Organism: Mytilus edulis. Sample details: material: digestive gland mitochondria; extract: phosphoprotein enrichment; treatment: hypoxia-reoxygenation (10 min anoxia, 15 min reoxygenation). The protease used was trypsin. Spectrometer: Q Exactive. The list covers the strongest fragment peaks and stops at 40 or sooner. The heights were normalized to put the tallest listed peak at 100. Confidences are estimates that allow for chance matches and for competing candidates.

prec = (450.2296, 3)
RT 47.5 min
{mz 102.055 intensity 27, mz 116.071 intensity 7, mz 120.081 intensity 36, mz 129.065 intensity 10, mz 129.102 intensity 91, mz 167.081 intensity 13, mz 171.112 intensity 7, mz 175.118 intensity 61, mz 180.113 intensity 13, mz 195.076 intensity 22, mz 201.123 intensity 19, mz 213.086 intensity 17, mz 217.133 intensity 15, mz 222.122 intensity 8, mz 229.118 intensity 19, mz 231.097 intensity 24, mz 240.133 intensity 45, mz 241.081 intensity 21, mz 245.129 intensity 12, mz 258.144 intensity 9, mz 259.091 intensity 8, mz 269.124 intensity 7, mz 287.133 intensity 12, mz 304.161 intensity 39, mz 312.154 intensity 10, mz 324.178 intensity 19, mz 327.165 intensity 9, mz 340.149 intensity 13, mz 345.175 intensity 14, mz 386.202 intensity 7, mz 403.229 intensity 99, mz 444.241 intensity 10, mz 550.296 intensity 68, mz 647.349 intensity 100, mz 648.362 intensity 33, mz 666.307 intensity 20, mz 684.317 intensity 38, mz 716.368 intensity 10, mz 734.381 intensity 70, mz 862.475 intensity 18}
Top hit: EEVEKSPFVER - secure, 99%
Formula: C59H93N15O21
Precursor error: -0.1 ppm
Intensity explained: 76%
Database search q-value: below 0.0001
Taxon: Mytilus edulis
Annotation: [(647.35, "y5"), (403.23, "y3"), (734.38, "y6"), (550.30, "y4"), (175.12, "y1"), (240.13, "EK-H2O internal"), (304.16, "y2"), (684.32, "b6-H2O"), (120.08, "Imm-F"), (102.06, "a1"), (231.10, "a2"), (241.08, "b2-H2O"), (229.12, "EV internal"), (201.12, "EV-CO internal"), (324.18, "y5 2+"), (862.48, "y7"), (217.13, "PF-CO internal"), (345.18, "EKS internal"), (340.15, "b3-H2O"), (287.13, "y2-NH3"), (245.13, "PF internal"), (716.37, "y6-H2O"), (444.24, "VEKS internal"), (258.14, "EK internal"), (327.17, "EKS-H2O internal"), (259.09, "b2"), (386.20, "y3-NH3")]